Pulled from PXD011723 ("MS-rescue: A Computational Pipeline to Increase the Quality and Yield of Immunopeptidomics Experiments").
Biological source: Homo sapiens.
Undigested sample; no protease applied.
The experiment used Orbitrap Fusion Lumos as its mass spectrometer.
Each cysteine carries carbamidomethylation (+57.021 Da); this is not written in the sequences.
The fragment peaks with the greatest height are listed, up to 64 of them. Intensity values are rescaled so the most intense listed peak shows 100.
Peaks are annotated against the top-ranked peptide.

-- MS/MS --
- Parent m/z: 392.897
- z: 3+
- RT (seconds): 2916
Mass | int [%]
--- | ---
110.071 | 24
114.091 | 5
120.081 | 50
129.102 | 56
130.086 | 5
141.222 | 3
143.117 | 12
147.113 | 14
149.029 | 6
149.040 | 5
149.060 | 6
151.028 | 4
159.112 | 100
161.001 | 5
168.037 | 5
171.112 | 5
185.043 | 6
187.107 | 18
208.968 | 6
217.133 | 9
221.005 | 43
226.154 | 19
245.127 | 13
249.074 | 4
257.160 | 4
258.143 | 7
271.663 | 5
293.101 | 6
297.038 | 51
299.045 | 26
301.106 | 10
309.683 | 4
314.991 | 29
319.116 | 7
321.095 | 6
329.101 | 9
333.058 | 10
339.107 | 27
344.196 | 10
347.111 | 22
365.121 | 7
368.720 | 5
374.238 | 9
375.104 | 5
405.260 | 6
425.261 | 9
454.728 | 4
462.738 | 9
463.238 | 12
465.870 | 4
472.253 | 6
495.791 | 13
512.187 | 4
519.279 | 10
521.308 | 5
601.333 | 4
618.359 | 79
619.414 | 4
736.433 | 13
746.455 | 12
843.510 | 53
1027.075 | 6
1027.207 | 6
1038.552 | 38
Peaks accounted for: 147.113 is y1, 374.238 is y3, 521.308 is y4, 618.359 is y5, 309.683 is y5++, 746.455 is y6, 843.510 is y7, 495.791 is y8++, 187.107 is b2, 129.102 is y1-H2O, 130.086 is y1-NH3, 257.160 is y2-H2O, 258.143 is y2-NH3, 601.333 is y5-NH3, 159.112 is a2, 344.196 is internal-VFP, 472.253 is internal-PFVQ, 120.081 is immonium F
Rank 1: SVFPKPFVQK
How sure: 99%
Matched intensity: 46%
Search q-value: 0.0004
From protein: Lysine-specific demethylase 7A (KDM7A, Q6ZMT4)
Taxon: Homo sapiens
Observed mass: 1175.669 Da